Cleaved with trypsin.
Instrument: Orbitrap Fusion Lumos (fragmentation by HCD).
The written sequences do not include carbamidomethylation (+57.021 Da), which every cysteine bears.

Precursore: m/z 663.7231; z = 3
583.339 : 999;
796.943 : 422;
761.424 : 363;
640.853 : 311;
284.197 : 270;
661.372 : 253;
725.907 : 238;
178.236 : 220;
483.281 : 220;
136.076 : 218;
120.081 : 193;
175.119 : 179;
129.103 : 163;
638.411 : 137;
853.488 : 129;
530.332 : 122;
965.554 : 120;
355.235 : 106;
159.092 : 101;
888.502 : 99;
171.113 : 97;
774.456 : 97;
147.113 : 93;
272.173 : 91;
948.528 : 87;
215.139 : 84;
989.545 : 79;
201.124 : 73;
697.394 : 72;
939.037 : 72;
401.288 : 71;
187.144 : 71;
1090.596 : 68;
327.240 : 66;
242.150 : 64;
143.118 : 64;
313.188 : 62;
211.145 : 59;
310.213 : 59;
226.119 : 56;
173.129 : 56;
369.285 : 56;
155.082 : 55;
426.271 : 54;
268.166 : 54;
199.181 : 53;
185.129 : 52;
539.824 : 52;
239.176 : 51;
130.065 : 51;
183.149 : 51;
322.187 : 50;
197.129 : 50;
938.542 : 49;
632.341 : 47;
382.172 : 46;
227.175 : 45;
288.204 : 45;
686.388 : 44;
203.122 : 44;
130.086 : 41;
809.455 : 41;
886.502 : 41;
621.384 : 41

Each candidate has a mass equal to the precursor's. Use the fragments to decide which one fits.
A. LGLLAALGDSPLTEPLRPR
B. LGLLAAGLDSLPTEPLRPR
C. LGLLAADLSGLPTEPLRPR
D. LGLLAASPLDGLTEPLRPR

LGLLAAGLDSLPTEPLRPR (B). The matched b and y ions number 13 for A, 16 for B, 13 for C and 10 for D.

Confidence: 99%
Annotation: y1 (175.12), y2 (272.17), y5 (638.41), y8 (965.55), y8^2+ (483.28), y9^2+ (539.82), y10^2+ (583.34), y11^2+ (640.85), y12^2+ (697.39), y13^2+ (725.91), y14^2+ (761.42), y15^2+ (796.94), y16^2+ (853.49), y18^2+ (938.54), b2 (171.11), b3 (284.20), y5-NH3 (621.38), y8-NH3 (948.53), y11-NH3^2+ (632.34), a2 (143.12), internal SL-CO (173.13), internal LP-CO (183.15), internal LA (185.13), internal LL-CO (199.18), internal SL (201.12), internal LP (211.15), internal LL (227.18), internal AGL (242.15), internal LAAG (313.19), internal GLLA (355.24), y18^2+ iso1 (939.04)